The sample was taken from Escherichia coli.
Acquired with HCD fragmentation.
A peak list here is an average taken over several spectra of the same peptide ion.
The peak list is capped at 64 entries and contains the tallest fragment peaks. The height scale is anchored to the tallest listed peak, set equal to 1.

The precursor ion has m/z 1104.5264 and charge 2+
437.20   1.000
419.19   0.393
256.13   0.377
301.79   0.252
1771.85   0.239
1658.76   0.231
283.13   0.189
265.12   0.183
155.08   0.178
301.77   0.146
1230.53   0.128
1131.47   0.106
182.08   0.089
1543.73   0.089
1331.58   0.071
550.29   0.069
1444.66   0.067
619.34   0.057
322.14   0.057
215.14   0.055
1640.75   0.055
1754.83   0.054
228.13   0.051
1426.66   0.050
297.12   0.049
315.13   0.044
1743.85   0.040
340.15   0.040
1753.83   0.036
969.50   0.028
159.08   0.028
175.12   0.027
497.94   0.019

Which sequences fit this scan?
EGQFSTTDHQVTLVDLPGTY
Reliability: 0.99

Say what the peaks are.
* 155.08 = internal PG
* 159.08 = a2
* 182.08 = y1
* 215.14 = internal TL
* 228.13 = internal QV
* 256.13 = internal PGT
* 265.12 = y2-18
* 283.13 = y2
* 297.12 = b3-18
* 315.13 = b3
* 322.14 = y3-18
* 340.15 = y3
* 419.19 = y4-18
* 437.20 = y4
* 550.29 = y5
* 1131.47 = b10
* 1230.53 = b11
* 1331.58 = b12
* 1426.66 = b13-18
* 1444.66 = b13
* 1543.73 = b14
* 1640.75 = b15-18
* 1658.76 = b15
* 1743.85 = a16
* 1753.83 = b16-18
* 1754.83 = b16-17
* 1771.85 = b16

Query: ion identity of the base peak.
The peak at m/z 437.20 belongs to y4, i.e. the last 4 residues (PGTY), charge 1+.

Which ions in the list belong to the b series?
b3, b10, b11, b12, b13, b14, b15 and b16.

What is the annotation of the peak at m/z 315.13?
The peak at m/z 315.13 comes from b3, that is, the first 3 residues (EGQ), charge 1+.

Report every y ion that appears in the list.
y1, y2, y3, y4 and y5.